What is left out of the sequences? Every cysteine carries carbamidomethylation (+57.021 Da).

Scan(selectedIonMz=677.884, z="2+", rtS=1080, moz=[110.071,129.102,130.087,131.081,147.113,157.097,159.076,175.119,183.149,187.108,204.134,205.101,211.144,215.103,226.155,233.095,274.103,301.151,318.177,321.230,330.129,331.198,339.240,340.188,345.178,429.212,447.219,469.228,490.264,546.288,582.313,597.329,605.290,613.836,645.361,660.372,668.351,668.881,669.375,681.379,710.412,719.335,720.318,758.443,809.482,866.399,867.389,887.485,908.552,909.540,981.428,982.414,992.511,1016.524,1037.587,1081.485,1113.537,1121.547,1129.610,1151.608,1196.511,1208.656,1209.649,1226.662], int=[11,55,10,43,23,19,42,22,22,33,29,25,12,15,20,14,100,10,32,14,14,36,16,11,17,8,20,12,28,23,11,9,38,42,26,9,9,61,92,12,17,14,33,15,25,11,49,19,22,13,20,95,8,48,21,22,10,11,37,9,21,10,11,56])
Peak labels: 147.113 is y1, 204.134 is y2, 318.177 is y3, 447.219 is y4, 546.288 is y5, 645.361 is y6, 758.443 is y7, 887.485 is y8, 1016.524 is y9, 1129.610 is y10, 1226.662 is y11, 613.836 is y11++, 226.155 is b2, 339.240 is b3, 597.329 is b5, 710.412 is b6, 809.482 is b7, 908.552 is b8, 1037.587 is b9, 1208.656 is b11, 129.102 is y1-H2O, 130.087 is y1-NH3, 187.108 is y2-NH3, 301.151 is y3-NH3, 429.212 is y4-H2O, 1209.649 is y11-NH3, 321.230 is b3-H2O, 668.881 is precursor-H2O++, 669.375 is precursor-NH3++, 183.149 is int PI-CO, 211.144 is int PI, 340.188 is int PIE, 469.228 is int PIEE, 582.313 is int PIEEI, 681.379 is int PIEEIV
Suggested sequence: KPIEEIVVENGK - 99%
Formula: C60H103N15O20
Monoisotopic mass: 1353.7504 Da
Matched intensity: 54%
Backbone bonds with an ion: 11 of 11
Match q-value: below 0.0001
Organism: Scophthalmus maximus
Observed mass: 1353.753 Da
Order taken from the database: none
Probably co-isolated: SADVDFDNSVER, 2+, precursor 677.30. Ions: 159.076 is b2, 175.119 is y1, 274.103 is b3, 490.264 is y4, 719.335 is y6, 866.399 is y7, 981.428 is y8

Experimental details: This sample is of Scophthalmus maximus origin. Recorded for this sample: material: liver lipid droplets; time: 48 hours post-injection; treatment: PBS injection (control). Digestion of the proteins employed trypsin. Spectra from Q Exactive HF, fragmentation method HCD.